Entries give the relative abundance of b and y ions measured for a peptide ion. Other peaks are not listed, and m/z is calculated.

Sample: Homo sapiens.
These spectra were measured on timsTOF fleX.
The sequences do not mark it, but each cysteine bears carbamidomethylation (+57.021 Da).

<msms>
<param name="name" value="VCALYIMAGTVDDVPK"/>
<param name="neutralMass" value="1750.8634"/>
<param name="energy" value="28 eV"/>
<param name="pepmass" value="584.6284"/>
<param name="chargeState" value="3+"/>
<mass>331.143 444.228 573.288 573.297 607.291 672.356 720.375 773.404 830.425 851.415 901.463 1032.503 1145.587</mass>
<int>0.39 0.29 0.64 0.43 0.52 0.61 0.35 0.35 0.83 0.27 1.00 0.28 0.09</int>
<annotation>"b3" "b4" "y5" "y11++" "b5" "y6" "b6" "y7" "y8" "b7" "y9" "y10" "y11"</annotation>
</msms>

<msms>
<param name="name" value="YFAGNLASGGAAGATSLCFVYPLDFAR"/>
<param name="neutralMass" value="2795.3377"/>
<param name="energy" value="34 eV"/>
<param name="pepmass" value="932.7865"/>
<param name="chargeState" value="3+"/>
<mass>359.698 393.224 441.229 508.251 553.241 564.298 621.336 644.313 666.325 700.855 718.388 737.362 744.371 824.394 858.924 881.415 881.452 894.443 938.437 958.472 980.520 986.983 1009.474 1030.499 1066.017 1080.511 1127.588 1137.532 1208.092 1208.569 1243.610 1287.619 1309.617 1396.649 1400.703 1588.783</mass>
<int>0.59 0.42 0.52 0.34 0.45 0.62 0.18 0.38 0.17 0.50 1.00 0.42 0.47 0.30 0.79 0.27 0.91 0.44 0.14 0.48 0.48 0.31 0.18 0.25 0.20 0.37 0.50 0.44 0.15 0.31 0.06 0.36 0.19 0.13 0.27 0.20</int>
<annotation>"y6++" "y3" "y7++" "y4" "b5" "y9++" "y5" "y10++" "b6" "y11++" "y6" "b7" "y12++" "b8" "y15++" "b9" "y7" "y16++" "b10" "y18++" "y8" "y19++" "b11" "y20++" "y21++" "b12" "y9" "b13" "y24++" "b14" "y25++" "y10" "b15" "b16" "y11" "y13"</annotation>
</msms>

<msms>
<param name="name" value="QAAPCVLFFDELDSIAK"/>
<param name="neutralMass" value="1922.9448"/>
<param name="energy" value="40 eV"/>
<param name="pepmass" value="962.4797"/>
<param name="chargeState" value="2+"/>
<mass>271.140 418.266 528.224 533.293 627.292 646.377 740.376 775.420 887.444 890.447 1037.515 1149.540 1184.583 1297.667 1391.666</mass>
<int>0.51 0.40 0.46 0.49 0.46 0.34 0.74 0.38 1.00 0.51 0.26 0.18 0.79 0.07 0.40</int>
<annotation>"b3" "y4" "b5" "y5" "b6" "y6" "b7" "y7" "b8" "y8" "y9" "b10" "y10" "y11" "b12"</annotation>
</msms>